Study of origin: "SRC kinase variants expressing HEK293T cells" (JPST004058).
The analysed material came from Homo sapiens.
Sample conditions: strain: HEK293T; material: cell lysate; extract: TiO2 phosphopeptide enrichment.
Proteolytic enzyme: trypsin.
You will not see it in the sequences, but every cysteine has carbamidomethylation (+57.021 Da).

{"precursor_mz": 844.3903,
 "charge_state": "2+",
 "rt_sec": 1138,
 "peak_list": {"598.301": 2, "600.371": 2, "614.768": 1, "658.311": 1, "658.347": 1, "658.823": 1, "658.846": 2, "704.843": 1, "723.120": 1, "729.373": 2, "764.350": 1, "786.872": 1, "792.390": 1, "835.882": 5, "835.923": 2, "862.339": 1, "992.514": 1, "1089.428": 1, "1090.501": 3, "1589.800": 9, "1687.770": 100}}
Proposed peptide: DQEPKPS(+79.97)PEPAAVSR
Conf.: 85%
Competing matches: DQEPKPSPEPAAVS(+79.97)R (confidence 5%)
Mods: phosphorylation on S7; Formula: C68H111N20O28P; Cleavages seen: 4 of 14; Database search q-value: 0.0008; Protein match: Zinc finger protein 703 (ZNF703, Q9H7S9); Neutral mass: 1686.766 Da
Ion assignments, assuming the first: 1090.501 = y10 | 658.311 = y12++ | 786.872 = y14++ | 862.339 = b7 | 992.514 = y10-H3PO4 | 764.350 = b7-H3PO4 | 835.882 = parent-NH3++ | 1687.770 = parent